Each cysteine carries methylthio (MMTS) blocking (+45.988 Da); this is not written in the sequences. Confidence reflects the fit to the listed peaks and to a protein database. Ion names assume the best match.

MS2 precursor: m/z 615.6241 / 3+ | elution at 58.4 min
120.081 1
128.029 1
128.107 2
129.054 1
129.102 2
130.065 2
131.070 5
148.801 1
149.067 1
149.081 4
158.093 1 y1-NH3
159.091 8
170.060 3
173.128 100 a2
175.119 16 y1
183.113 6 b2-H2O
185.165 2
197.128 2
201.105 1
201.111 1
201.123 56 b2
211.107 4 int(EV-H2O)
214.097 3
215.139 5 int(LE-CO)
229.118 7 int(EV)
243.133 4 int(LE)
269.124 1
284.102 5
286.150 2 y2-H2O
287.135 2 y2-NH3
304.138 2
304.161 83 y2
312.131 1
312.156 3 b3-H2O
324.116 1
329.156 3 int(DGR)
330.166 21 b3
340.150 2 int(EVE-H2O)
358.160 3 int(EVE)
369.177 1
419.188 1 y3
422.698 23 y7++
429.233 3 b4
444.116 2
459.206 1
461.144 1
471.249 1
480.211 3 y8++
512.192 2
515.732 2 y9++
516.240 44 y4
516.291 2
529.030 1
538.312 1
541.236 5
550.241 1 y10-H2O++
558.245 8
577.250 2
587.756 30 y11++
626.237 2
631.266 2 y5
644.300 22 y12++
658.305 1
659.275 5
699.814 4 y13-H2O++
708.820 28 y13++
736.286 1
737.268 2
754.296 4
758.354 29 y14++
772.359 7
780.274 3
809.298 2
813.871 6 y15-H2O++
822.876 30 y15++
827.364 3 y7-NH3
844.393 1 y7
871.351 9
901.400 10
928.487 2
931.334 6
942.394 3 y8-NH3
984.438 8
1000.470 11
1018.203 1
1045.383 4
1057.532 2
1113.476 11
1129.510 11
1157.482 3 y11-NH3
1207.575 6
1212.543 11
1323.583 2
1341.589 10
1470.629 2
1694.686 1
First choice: SLEVEIGSADGRDPDER
ID confidence: 0.99
Next best: none found
Modifications: none | Chemical formula: C74H121N23O32 | Calculated mass: 1843.8548 Da | Intensity explained: 72% | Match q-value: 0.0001 | Precursor neutral mass: 1843.850 Da | Order not fixed by the main ion series: S1-L2, G7-S8, G11-R12

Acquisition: The sample is from Marchantia polymorpha. Digestion was done with trypsin. Instrument: Orbitrap Exploris 480 (fragmentation by HCD).